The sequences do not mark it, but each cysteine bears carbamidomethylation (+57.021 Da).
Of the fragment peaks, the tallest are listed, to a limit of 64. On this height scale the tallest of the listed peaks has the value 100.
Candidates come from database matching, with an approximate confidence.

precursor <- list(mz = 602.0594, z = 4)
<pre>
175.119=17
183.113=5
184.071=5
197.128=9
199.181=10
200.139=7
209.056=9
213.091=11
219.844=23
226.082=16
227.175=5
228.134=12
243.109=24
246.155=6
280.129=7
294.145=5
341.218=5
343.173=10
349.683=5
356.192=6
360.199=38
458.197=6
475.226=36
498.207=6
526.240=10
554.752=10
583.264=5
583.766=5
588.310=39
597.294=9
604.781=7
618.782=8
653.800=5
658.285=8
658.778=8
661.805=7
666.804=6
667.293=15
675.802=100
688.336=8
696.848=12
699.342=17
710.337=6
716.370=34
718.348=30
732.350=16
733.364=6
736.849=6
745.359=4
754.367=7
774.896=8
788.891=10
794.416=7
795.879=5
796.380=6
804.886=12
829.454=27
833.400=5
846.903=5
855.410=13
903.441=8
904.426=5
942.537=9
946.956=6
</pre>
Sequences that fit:
1) NQILNLTTDNANILLQIDNAR plus a potassium ion in place of a proton (+37.956 Da), site not determined [good]
Protein match: Keratin, type I cytoskeletal 10 (KRT10, P13645)
Species: Homo sapiens
Neutral mass: 2404.208 Da
Fragment annotation:
  175.12 y1
  199.18 internal IL-CO
  200.14 internal LN-CO
  226.08 b2-NH3
  227.18 internal IL
  228.13 internal LN
  243.11 b2
  246.16 y2
  341.22 internal ILN
  343.17 y3-NH3
  349.68 y6-H2O++
  356.19 b3
  360.20 y3
  458.20 y4-NH3
  475.23 y4
  588.31 y5
  699.34 y6-NH3
  716.37 y6
  745.36 y13-H2O++
  754.37 y13++
  795.88 y14-H2O++
  796.38 y14-NH3++
  804.89 y14++
  829.45 y7
  846.90 y15-NH3++
  855.41 y15++
  903.44 y16-NH3++
  942.54 y8

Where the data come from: The sample was taken from Plasmodium falciparum D10. Recorded for this sample: strain: D10; material: asexual erythrocytic stage parasites (saponin-isolated); treatment: anti-HA immunoprecipitation; medium: RPMI1640-albumax in human erythrocytes; time: asynchronous culture; extract: anti-HA immunoprecipitate, in-gel trypsin digest. The digestion used trypsin. The peptide ions were fragmented by HCD; the mass spectrometer was Q Exactive HF.